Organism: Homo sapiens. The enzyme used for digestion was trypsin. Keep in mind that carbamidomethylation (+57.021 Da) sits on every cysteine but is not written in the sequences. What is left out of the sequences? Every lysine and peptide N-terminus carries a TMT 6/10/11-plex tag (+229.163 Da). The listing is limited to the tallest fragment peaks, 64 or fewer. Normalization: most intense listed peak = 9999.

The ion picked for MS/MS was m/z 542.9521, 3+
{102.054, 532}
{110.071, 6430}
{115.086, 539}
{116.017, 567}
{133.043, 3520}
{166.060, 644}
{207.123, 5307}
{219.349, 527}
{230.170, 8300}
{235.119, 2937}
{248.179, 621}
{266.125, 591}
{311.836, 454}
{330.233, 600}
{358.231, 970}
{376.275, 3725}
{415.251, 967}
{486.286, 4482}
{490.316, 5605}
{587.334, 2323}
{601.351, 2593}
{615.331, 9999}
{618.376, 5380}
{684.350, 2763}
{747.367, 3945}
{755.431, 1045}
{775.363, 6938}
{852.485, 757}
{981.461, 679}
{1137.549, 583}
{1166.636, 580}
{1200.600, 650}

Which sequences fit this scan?
QGAECPHQNK
Chance of being right: 99%
Not ruled out: none close

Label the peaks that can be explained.
615.331 is b4 | 230.170 is intact tag | 775.363 is b5 | 110.071 is imm. H | 490.316 is y2 | 618.376 is y3 | 207.123 is internal PH-CO | 486.286 is b3 | 747.367 is a5 | 376.275 is y1 | 133.043 is imm. C(cam) | 235.119 is internal PH | 601.351 is y3-NH3 | 587.334 is a4 | 755.431 is y4 | 358.231 is b1 | 415.251 is b2 | 852.485 is y5 | 330.233 is a1 | 266.125 is internal HQ | 1137.549 is b8 | 102.054 is imm. E

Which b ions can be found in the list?
b1, b2, b3, b4, b5 and b8.